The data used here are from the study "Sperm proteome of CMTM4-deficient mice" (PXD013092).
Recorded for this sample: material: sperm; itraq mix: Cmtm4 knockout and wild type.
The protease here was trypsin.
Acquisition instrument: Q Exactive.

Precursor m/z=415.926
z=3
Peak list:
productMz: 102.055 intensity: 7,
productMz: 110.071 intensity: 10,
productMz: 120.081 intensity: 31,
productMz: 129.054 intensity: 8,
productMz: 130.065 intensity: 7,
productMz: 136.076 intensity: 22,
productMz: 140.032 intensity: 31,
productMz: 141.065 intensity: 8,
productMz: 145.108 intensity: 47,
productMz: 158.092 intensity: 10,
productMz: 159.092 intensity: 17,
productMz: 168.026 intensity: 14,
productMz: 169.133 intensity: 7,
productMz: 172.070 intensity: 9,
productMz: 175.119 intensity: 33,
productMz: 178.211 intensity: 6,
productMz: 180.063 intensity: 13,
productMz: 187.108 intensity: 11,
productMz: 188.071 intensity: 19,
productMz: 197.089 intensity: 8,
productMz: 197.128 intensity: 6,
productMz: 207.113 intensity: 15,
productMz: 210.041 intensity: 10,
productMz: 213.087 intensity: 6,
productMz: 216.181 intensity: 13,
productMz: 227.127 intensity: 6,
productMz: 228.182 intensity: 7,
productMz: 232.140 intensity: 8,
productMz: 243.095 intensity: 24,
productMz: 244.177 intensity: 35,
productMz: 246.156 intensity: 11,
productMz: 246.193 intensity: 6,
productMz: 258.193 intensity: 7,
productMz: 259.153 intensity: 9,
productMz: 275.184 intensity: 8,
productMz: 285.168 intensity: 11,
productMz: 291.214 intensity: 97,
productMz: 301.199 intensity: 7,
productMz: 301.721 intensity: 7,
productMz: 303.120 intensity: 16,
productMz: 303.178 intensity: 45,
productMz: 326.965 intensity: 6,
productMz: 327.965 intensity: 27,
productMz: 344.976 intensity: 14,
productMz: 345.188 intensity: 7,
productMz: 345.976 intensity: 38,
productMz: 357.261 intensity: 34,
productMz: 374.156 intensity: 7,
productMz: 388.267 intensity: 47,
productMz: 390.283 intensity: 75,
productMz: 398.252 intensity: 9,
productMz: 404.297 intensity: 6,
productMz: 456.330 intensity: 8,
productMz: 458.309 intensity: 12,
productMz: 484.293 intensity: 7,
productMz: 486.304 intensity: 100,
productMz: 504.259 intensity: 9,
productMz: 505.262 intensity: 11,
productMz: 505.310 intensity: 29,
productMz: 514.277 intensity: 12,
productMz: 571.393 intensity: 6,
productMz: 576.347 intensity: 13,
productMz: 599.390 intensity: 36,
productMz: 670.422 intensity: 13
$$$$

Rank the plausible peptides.
[+144.1021]-VLELAADVK[+144.1021]
Confidence: confident

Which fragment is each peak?
b3 = 486.304 | y1 = 291.214 | y2 = 390.283 | cleaved tag = 145.108 | b4 = 599.390 | b1 = 244.177 | b2 = 357.261 | y3 = 505.310 | y4 = 576.347 | b5 = 670.422 | a1 = 216.181 | a3 = 458.309 | imm(E) = 102.055 | a4 = 571.393

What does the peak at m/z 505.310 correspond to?
The peak at m/z 505.310 is y3: the last 3 residues (DVK), charge 1+.

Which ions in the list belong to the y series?
y1, y2, y3 and y4.